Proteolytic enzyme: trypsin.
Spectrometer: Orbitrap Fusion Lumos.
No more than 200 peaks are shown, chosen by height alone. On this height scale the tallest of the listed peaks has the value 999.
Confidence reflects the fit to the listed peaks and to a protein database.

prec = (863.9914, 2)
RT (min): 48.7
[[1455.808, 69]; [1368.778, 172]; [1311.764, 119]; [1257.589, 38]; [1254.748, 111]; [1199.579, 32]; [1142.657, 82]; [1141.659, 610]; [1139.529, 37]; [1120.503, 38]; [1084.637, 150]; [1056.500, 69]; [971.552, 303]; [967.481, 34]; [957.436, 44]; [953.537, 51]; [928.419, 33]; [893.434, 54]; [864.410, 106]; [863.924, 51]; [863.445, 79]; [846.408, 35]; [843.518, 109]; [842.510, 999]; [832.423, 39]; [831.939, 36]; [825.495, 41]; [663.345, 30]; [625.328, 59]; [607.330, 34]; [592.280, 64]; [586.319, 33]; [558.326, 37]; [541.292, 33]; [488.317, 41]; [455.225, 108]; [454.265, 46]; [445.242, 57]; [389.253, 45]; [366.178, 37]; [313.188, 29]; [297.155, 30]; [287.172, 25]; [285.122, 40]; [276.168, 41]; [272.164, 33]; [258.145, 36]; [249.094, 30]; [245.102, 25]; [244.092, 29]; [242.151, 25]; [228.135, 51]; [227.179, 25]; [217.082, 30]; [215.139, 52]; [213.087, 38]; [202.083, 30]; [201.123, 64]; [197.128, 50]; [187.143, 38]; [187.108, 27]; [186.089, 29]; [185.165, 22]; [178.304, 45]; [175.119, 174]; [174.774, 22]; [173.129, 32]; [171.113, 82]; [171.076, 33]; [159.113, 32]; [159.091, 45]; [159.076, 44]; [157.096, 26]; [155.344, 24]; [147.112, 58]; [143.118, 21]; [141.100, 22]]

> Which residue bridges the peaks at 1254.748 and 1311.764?
Difference 57.016, in line with glycine (G) (residue mass 57.021).

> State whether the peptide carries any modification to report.
No modifications to list.

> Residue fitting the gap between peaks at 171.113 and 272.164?
The peaks are 101.051 apart, matching threonine (T) with residue mass 101.048.

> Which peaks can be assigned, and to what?
175.119 [y1] | 276.168 [y2] | 389.253 [y3] | 488.317 [y4] | 842.510 [y8] | 971.552 [y9] | 1084.637 [y10] | 1141.659 [y11] | 1254.748 [y12] | 1311.764 [y13] | 1368.778 [y14] | 1455.808 [y15] | 171.113 [b2] | 272.164 [b3] | 586.319 [b7] | 825.495 [y8-NH3] | 953.537 [y9-H2O] | 455.225 [b6-H2O] | 625.328 [b8-H2O] | 143.118 [a2] | 558.326 [a7] | 159.076 [int(GT)] | 173.129 [int(TV-CO)] | 187.143 [int(IT-CO)] | 197.128 [int(IT-H2O)] | 201.123 [int(TV)] | 202.083 [int(SGG)] | 215.139 [int(IT)] | 228.135 [int(GGL)] | 258.145 [int(GTV)] | 454.265 [int(PGTVV)] | 843.518 [y8 iso1] | 1142.657 [y11 iso1]

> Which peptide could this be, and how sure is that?
IGTSGGLGLEPGTVVITR - 99%

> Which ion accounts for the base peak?
m/z 842.510 corresponds to y8, i.e. the last 8 residues (PGTVVITR), charge 1+.

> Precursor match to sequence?
The m/z should be 863.9885 in theory, so the error is +3.3 ppm.

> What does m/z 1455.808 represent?
At m/z 1455.808: y15, corresponding to the last 15 residues (SGGLGLEPGTVVITR), charge 1+.